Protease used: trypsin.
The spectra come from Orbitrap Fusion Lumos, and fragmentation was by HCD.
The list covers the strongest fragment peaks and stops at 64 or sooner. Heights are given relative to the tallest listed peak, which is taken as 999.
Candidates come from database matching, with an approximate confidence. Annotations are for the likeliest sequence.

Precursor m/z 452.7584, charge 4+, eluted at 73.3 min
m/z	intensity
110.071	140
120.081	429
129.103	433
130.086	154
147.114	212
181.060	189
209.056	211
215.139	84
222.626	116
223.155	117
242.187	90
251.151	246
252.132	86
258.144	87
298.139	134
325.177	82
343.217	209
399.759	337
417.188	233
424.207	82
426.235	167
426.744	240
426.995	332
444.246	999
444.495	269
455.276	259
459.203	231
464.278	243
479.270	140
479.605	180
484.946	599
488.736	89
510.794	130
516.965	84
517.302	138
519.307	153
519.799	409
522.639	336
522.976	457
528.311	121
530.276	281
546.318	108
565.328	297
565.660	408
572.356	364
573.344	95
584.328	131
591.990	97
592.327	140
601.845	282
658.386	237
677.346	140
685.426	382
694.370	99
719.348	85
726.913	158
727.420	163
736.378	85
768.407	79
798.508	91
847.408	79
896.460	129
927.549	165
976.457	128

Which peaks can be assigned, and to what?
| m/z | ion |
|---|---|
| 110.07 | H immonium |
| 120.08 | F immonium |
| 129.10 | y1-H2O |
| 130.09 | y1-NH3 |
| 147.11 | y1 |
| 222.63 | y4²⁺ |
| 223.16 | int(IH-CO) |
| 242.19 | int(IK) |
| 251.15 | int(IH) |
| 258.14 | y2-H2O |
| 298.14 | int(PAE) |
| 343.22 | y6²⁺ |
| 399.76 | y7²⁺ |
| 426.24 | y4-H2O |
| 444.25 | y4 |
| 455.28 | y8-H2O²⁺ |
| 464.28 | y8²⁺ |
| 484.95 | y12³⁺ |
| 519.31 | y9-H2O²⁺ |
| 519.80 | y9-NH3²⁺ |
| 522.64 | y13³⁺ |
| 522.98 | y13³⁺+i |
| 528.31 | y9²⁺ |
| 546.32 | y14³⁺ |
| 565.33 | y15³⁺ |
| 565.66 | y15³⁺+i |
| 601.85 | y10²⁺ |
| 658.39 | y11²⁺ |
| 685.43 | y6 |
| 726.91 | y12²⁺ |
| 727.42 | y12²⁺+i |
| 736.38 | b7-NH3 |
| 798.51 | y7 |
| 927.55 | y8 |

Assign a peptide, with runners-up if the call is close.
NGAIHIFQEIIKPAEK
Assignment confidence: high

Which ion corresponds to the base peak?
m/z 444.246 represents y4, namely the last 4 residues (PAEK), charge 1+.

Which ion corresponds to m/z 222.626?
m/z 222.626 corresponds to y4²⁺, i.e. the last 4 residues (PAEK), charge 2+.

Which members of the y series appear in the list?
y1, y4, y6, y7, y8, y9, y10, y11, y12, y13, y14 and y15.